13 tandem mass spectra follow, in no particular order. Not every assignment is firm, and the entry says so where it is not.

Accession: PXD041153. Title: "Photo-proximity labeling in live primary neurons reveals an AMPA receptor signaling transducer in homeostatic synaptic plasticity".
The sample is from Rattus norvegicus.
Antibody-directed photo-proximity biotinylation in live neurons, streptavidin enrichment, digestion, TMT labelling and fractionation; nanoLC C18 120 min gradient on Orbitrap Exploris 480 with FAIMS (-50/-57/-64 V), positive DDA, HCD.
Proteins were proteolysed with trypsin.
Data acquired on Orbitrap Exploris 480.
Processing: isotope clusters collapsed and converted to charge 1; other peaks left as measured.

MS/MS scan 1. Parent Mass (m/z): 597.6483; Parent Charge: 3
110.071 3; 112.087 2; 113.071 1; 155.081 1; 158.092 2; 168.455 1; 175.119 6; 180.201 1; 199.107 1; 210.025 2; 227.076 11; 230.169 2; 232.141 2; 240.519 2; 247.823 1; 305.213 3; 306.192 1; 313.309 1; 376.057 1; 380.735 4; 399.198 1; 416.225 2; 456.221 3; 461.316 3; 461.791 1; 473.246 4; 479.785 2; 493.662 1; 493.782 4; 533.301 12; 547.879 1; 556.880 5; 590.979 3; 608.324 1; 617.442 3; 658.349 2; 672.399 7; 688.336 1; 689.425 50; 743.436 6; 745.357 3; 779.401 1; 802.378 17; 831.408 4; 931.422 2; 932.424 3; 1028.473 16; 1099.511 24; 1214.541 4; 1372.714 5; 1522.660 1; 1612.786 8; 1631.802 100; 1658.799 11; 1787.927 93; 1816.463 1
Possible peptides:
1. [TMTpro]-RLDAPEGGGGTGPSGR isolated at M+3: fairly confident
Precursor neutral mass: 1789.923 Da (M+3 peak) | Order taken from the database: G9-T11, P13-S14
Ion assignments:
* 112.087 = immonium R-17
* 158.092 = y1-17
* 175.119 = y1
* 232.141 = y2
* 305.213 = whole tag
* 380.735 = b4^2
* 399.198 = y4-17
* 416.225 = y4
* 456.221 = y5-17
* 461.316 = b1
* 473.246 = y5
* 493.782 = b6^2
* 658.349 = b11^2
* 672.399 = b3-17
* 688.336 = y8
* 689.425 = b3
* 743.436 = b4-17
* 745.357 = y9
* 802.378 = y10
* 931.422 = y11
* 932.424 = y11 M+1
* 1028.473 = y12
* 1099.511 = y13
* 1214.541 = y14
* 1372.714 = b12
* 1787.927 = parent

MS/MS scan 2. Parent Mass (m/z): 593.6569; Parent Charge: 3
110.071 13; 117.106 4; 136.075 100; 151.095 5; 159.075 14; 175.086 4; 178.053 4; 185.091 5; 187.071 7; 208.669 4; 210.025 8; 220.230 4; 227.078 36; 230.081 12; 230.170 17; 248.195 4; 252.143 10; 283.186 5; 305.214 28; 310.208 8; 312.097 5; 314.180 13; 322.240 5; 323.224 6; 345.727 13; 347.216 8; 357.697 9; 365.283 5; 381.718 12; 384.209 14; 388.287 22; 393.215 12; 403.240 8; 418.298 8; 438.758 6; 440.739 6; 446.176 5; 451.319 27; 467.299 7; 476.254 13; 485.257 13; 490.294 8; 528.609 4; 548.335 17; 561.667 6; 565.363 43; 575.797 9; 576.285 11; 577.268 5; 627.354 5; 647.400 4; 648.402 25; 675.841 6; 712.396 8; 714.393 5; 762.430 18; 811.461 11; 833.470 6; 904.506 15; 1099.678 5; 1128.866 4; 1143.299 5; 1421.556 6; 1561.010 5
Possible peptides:
1. K[TMTpro]DVDAAYM[Oxidation]NK[TMTpro]: fairly confident
Precursor neutral mass: 1777.949 Da | Order taken from the database: K1-D2
Ion assignments:
* 136.075 = immonium Y
* 283.186 = y2^2
* 305.214 = whole tag
* 381.718 = b4^2
* 451.319 = y1
* 548.335 = b2
* 565.363 = y2
* 647.400 = b3
* 648.402 = y3-64
* 712.396 = y3
* 762.430 = b4
* 811.461 = y4-64
* 833.470 = b5
* 904.506 = b6

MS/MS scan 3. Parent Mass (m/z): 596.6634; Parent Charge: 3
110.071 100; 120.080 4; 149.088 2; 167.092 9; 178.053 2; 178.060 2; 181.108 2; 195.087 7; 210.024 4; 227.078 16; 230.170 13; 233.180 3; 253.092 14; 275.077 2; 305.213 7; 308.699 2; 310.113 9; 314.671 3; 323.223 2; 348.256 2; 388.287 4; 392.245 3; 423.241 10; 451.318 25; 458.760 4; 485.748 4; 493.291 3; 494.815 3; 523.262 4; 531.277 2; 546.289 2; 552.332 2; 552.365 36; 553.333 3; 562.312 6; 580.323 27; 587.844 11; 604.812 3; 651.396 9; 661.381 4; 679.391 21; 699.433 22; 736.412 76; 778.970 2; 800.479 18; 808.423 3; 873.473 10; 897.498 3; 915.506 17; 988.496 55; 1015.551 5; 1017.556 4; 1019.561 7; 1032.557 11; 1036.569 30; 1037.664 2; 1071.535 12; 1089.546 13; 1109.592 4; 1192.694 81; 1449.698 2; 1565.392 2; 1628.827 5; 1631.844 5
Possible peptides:
1. [TMTpro]-STSVGHDTFTK[TMTpro]: leaning
Precursor neutral mass: 1786.968 Da
Ion assignments:
* 110.071 = immonium H
* 120.080 = immonium F
* 167.092 = int GH-28
* 195.087 = int GH
* 253.092 = int HD
* 305.213 = whole tag
* 310.113 = int GHD
* 392.245 = b1
* 451.318 = y1
* 485.748 = b7-18^2
* 493.291 = b2
* 546.289 = y7-18^2
* 552.332 = a3
* 552.365 = y2
* 562.312 = b3-18
* 580.323 = b3
* 651.396 = a4
* 661.381 = b4-18
* 679.391 = b4
* 699.433 = y3
* 736.412 = b5
* 800.479 = y4
* 873.473 = b6
* 897.498 = y5-18
* 915.506 = y5
* 988.496 = b7
* 1071.535 = b8-18
* 1089.546 = b8
* 1109.592 = y7

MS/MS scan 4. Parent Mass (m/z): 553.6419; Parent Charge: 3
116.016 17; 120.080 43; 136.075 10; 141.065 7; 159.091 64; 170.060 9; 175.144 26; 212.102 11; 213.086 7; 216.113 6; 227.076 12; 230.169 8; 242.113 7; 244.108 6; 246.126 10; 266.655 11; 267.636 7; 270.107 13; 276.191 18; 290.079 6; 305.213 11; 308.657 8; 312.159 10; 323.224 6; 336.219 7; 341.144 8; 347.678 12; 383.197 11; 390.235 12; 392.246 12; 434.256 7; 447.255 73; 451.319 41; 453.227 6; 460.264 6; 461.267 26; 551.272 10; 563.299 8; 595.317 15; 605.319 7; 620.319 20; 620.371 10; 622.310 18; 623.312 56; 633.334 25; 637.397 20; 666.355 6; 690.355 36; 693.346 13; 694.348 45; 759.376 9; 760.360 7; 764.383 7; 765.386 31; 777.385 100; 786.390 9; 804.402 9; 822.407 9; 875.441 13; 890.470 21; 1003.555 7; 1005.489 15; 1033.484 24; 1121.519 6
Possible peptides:
1. [TMTpro]-EEGPSAFWK[TMTpro]: fairly confident
Precursor neutral mass: 1657.904 Da | Order taken from the database: P4-S5
Ion assignments:
* 120.080 = immonium F
* 159.091 = immonium W
* 242.113 = int GPS
* 305.213 = whole tag
* 434.256 = b1
* 451.319 = y1
* 563.299 = b2
* 620.319 = b3
* 620.371 = y2-17
* 637.397 = y2
* 786.390 = b5-18
* 804.402 = b5
* 875.441 = b6

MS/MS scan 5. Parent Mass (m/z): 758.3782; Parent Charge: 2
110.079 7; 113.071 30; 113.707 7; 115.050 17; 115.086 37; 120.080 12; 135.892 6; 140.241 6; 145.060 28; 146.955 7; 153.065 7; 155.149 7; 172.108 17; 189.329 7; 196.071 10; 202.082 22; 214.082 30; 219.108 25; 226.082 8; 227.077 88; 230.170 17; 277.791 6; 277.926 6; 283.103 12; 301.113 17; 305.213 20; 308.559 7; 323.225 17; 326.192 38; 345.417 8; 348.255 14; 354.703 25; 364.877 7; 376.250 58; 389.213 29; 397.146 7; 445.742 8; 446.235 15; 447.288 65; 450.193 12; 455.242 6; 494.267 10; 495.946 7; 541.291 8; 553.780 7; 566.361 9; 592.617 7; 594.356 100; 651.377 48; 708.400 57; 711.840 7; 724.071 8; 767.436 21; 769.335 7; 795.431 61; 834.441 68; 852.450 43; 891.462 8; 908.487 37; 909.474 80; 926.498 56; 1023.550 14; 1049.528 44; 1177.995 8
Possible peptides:
1. [TMTpro]-AAFGGSGGRGSSSGG: confident
Precursor neutral mass: 1514.742 Da | Order taken from the database: R9-G15
Ion assignments:
* 115.050 = y2-18
* 120.080 = immonium F
* 145.060 = int GS
* 202.082 = y3-18
* 305.213 = whole tag
* 348.255 = a1
* 376.250 = b1
* 447.288 = b2
* 566.361 = a3
* 594.356 = b3
* 651.377 = b4
* 708.400 = b5
* 767.436 = a6
* 795.431 = b6
* 834.441 = b7-18
* 852.450 = b7
* 891.462 = b8-18
* 909.474 = b8

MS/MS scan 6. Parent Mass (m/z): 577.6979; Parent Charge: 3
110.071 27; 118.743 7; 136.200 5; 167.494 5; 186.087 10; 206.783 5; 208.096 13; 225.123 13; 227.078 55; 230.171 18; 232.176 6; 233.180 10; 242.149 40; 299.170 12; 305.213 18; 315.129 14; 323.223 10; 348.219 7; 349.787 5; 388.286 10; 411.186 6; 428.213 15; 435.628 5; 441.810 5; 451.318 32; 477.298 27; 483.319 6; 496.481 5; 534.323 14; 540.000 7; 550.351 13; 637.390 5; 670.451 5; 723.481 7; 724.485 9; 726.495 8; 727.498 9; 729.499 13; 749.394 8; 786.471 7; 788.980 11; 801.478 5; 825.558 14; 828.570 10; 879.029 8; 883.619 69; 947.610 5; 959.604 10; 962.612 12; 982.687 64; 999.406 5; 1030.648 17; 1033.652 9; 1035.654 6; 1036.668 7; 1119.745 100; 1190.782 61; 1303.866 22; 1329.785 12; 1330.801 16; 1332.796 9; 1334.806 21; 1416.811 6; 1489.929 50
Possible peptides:
1. LQGEIAHVK[TMTpro]K[TMTpro]: confident
Precursor neutral mass: 1730.072 Da | Order taken from the database: none
Ion assignments:
* 110.071 = immonium H
* 186.087 = int QG
* 225.123 = b2-17
* 242.149 = b2
* 299.170 = b3
* 305.213 = whole tag
* 315.129 = int QGE
* 411.186 = b4-17
* 428.213 = b4
* 451.318 = y1
* 540.000 = y9^3
* 749.394 = b7
* 883.619 = y2
* 982.687 = y3
* 1119.745 = y4
* 1190.782 = y5
* 1303.866 = y6
* 1489.929 = y8

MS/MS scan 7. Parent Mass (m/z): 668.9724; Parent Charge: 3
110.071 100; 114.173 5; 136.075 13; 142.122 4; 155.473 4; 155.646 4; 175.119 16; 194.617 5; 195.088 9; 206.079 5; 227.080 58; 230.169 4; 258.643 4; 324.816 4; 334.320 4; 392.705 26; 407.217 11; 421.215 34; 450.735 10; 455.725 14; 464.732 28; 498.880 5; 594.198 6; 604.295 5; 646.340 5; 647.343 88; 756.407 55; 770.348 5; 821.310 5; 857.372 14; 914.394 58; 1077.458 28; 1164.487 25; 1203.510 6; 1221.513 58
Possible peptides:
1. [TMTpro]-GGGGGGHGSYGSGSSSGGYR: fairly confident
Precursor neutral mass: 2003.895 Da | Order taken from the database: G1-G6, G13-Y19
Ion assignments:
* 110.071 = immonium H
* 136.075 = immonium Y
* 175.119 = y1
* 195.088 = int GH
* 392.705 = b7^2
* 421.215 = b8^2
* 455.725 = b9-18^2
* 464.732 = b9^2
* 647.343 = b6
* 770.348 = y8
* 857.372 = y9
* 914.394 = y10
* 1077.458 = y11
* 1164.487 = y12
* 1203.510 = y13-18
* 1221.513 = y13

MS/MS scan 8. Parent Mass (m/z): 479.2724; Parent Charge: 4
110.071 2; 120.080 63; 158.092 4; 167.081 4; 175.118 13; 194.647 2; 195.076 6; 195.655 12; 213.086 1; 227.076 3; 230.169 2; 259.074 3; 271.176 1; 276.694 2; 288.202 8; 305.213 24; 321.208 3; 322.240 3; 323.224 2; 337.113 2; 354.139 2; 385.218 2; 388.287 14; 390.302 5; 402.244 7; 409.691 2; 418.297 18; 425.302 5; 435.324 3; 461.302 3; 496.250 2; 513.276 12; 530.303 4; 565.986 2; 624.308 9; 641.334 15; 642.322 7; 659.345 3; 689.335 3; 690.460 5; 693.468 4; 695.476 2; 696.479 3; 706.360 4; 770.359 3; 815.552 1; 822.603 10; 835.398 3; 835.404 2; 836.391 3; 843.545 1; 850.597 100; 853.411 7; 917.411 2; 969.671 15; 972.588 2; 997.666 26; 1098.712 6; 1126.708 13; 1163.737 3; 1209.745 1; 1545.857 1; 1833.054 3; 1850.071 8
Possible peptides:
1. [TMTpro]-IK[TMTpro]FEM[Oxidation]E[Dehydrated]QNLR: fairly confident
Precursor neutral mass: 1913.060 Da | Order taken from the database: none
Ion assignments:
* 120.080 = immonium F
* 158.092 = y1-17
* 175.118 = y1
* 259.074 = int M[Oxidation]E[Dehydrated]
* 271.176 = y2-17
* 288.202 = y2
* 305.213 = whole tag
* 354.139 = int E[Dehydrated]QN
* 385.218 = y3-17
* 390.302 = a1
* 402.244 = y3
* 418.297 = b1
* 513.276 = y4-17
* 530.303 = y4
* 624.308 = y5-17
* 641.334 = y5
* 770.359 = y6-18
* 822.603 = a2
* 850.597 = b2
* 853.411 = y7-64
* 917.411 = y7
* 969.671 = a3
* 997.666 = b3
* 1098.712 = a4
* 1126.708 = b4
* 1209.745 = b5-64

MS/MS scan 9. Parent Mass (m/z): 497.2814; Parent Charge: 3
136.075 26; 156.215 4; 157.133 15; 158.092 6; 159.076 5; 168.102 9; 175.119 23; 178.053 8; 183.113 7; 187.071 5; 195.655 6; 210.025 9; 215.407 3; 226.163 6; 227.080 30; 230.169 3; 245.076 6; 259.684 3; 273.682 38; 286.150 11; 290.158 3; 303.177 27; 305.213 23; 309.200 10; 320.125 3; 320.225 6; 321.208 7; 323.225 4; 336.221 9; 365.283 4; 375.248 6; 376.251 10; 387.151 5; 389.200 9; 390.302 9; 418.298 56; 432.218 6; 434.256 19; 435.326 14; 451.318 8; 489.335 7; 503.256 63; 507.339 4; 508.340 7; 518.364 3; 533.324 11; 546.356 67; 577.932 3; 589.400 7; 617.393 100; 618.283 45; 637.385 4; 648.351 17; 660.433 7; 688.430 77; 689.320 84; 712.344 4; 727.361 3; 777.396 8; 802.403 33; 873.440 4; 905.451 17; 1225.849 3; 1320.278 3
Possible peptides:
1. [TMTpro]-LQAAIADAEQR: confident
Precursor neutral mass: 1488.822 Da | Order taken from the database: none
Ion assignments:
* 158.092 = y1-17
* 159.076 = int AD-28
* 175.119 = y1
* 187.071 = int AD
* 286.150 = y2-17
* 303.177 = y2
* 305.213 = whole tag
* 387.151 = int ADAE
* 390.302 = a1
* 418.298 = b1
* 432.218 = y3
* 503.256 = y4
* 518.364 = a2
* 546.356 = b2
* 589.400 = a3
* 617.393 = b3
* 618.283 = y5
* 660.433 = a4
* 688.430 = b4
* 689.320 = y6
* 802.403 = y7
* 873.440 = y8

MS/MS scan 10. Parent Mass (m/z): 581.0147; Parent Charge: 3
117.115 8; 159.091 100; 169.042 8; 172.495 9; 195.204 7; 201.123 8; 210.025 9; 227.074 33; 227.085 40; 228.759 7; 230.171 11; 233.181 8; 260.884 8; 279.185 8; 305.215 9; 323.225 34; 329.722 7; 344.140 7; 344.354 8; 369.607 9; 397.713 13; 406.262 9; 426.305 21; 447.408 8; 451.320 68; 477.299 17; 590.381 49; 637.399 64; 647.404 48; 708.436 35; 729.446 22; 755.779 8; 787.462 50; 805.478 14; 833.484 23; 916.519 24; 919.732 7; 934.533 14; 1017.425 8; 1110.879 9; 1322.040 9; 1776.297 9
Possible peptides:
1. [TMTpro]-TALGWTVAWK[TMTpro]: confident
Precursor neutral mass: 1740.022 Da | Order taken from the database: none
Ion assignments:
* 159.091 = immonium W
* 201.123 = int TV
* 305.215 = whole tag
* 406.262 = b1
* 451.320 = y1
* 477.299 = b2
* 590.381 = b3
* 637.399 = y2
* 647.404 = b4
* 708.436 = y3
* 833.484 = b5
* 916.519 = b6-18
* 934.533 = b6

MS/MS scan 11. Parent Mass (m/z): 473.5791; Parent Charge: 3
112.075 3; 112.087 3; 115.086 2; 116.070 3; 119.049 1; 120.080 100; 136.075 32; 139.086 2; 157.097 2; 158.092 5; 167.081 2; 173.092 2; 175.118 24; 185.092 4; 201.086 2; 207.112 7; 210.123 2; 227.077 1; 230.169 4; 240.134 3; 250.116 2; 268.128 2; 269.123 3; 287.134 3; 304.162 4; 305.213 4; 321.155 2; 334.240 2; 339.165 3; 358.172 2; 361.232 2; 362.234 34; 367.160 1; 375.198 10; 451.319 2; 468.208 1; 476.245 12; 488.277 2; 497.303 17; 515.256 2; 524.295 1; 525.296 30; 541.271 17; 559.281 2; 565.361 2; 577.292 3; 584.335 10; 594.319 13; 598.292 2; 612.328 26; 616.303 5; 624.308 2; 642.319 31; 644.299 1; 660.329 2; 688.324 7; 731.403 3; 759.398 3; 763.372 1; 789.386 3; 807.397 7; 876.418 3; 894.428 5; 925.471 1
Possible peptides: unknown
Precursor neutral mass: 1417.715 Da

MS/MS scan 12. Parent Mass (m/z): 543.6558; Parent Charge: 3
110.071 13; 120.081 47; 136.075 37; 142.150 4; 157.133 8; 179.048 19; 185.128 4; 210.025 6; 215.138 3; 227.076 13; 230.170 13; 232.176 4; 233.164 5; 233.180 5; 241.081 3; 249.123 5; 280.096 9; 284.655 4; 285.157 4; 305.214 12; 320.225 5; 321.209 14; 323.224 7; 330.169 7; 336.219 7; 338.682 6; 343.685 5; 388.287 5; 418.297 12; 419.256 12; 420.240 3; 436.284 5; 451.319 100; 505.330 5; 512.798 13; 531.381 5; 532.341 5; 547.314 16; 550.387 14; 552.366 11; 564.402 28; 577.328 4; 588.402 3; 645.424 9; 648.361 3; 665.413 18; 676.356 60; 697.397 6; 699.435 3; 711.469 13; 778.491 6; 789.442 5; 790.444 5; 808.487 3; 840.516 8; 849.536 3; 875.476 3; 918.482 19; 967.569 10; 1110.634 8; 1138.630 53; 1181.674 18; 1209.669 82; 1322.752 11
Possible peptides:
1. [TMTpro]-NQEIEFLK[TMTpro]: confident
Precursor neutral mass: 1627.946 Da | Order taken from the database: none
Ion assignments:
* 120.081 = immonium F
* 305.214 = whole tag
* 419.256 = b1
* 451.319 = y1
* 547.314 = b2
* 564.402 = y2
* 648.361 = a3
* 676.356 = b3
* 711.469 = y3
* 789.442 = b4
* 840.516 = y4
* 918.482 = b5

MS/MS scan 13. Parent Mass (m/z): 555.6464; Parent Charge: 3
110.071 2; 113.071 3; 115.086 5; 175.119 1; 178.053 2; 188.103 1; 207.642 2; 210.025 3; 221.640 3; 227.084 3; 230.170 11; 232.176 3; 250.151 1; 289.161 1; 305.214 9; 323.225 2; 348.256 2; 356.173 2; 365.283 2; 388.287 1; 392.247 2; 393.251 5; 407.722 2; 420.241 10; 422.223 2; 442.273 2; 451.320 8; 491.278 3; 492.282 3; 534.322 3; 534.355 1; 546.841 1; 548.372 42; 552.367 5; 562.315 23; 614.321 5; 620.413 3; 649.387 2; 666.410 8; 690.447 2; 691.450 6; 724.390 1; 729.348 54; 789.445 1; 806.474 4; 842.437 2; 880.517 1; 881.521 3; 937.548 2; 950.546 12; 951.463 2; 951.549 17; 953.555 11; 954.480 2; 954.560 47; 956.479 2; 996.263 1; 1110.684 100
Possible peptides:
1. [TMTpro]-HGDDLRN[Deamidated]TK[TMTpro]: leaning
2. [TMTpro]-HGDDLRNTK[TMTpro] isolated at M+1: doubtful
Precursor neutral mass: 1663.917 Da
Ion assignments under the best match:
* 110.071 = immonium H
* 221.640 = b1^2
* 250.151 = b2^2
* 305.214 = whole tag
* 356.173 = b4-18^2
* 442.273 = b1
* 451.320 = y1
* 534.355 = y2-18
* 552.367 = y2
* 614.321 = b3
* 649.387 = y3-18
* 729.348 = b4
* 806.474 = y4-17
* 842.437 = b5